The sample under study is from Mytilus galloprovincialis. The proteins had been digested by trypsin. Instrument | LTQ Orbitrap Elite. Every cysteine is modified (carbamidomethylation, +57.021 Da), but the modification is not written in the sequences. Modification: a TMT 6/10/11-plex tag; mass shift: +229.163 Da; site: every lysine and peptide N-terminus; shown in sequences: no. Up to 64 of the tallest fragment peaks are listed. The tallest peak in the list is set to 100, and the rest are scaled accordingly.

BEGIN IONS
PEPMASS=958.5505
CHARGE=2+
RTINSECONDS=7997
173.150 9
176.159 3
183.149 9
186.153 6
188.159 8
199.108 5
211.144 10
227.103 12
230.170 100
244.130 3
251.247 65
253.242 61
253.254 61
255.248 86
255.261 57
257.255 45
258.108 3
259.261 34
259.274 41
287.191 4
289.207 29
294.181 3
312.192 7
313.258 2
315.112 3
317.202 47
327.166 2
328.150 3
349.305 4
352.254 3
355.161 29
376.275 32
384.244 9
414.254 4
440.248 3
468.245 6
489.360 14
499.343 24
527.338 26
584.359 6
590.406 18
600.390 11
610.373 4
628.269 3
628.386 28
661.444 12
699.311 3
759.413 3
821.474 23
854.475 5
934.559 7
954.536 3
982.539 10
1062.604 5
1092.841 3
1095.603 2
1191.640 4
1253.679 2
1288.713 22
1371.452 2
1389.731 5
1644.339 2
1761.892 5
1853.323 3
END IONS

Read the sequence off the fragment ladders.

The neutral mass calculated from the precursor m/z 958.5505 and charge 2+ is 1915.086 Da.

y series, read from the C-terminus, starting from water plus a proton (19.018):
y1 376.275: +357.257 = K(+229.16)
y2 489.360: +113.085 = L/I
y3 590.406: +101.046 = T
y4 661.444: +71.038 = A
y5 821.474: +160.030 = C(+57.02)
y6 934.559: +113.085 = L/I
y 1288.713: +354.154 = a gap that this step does not resolve
What is left from the last y ion to MH+: 627.38 = a gap that this step does not resolve

b series, read from the N-terminus, beginning at a proton (1.007):
b1 317.202: +316.195 = S with the terminal +229.16
b2 414.254: +97.052 = P
b3 527.338: +113.084 = L/I
b4 628.386: +101.048 = T
b6 854.475: +226.089 = a mass that would fit E + P
b7 982.539: +128.064 = Q

These singly charged ions give only part of the sequence: SPLT<gap 226.089>QLCATLK. Leu and Ile weigh the same, so both are written L.

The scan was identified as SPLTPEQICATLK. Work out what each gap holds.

226.089: PE, 226.095 by calculation
Whole peptide: calculated 1915.085 Da, measured 1915.086.

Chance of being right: 99%
Assignments:
ion	m/z
tag ion	230.170
a1	289.207
int. PLT-18	294.181
int. PLT	312.192
b1	317.202
int. TPE	328.150
int. PEQ	355.161
y1	376.275
b2	414.254
int. PEQI	468.245
y2	489.360
a3	499.343
b3	527.338
y3	590.406
a4	600.390
b4-18	610.373
b4	628.386
y4	661.444
int. PEQICA	699.311
y5	821.474
b6	854.475
y6	934.559
b7	982.539
y9	1288.713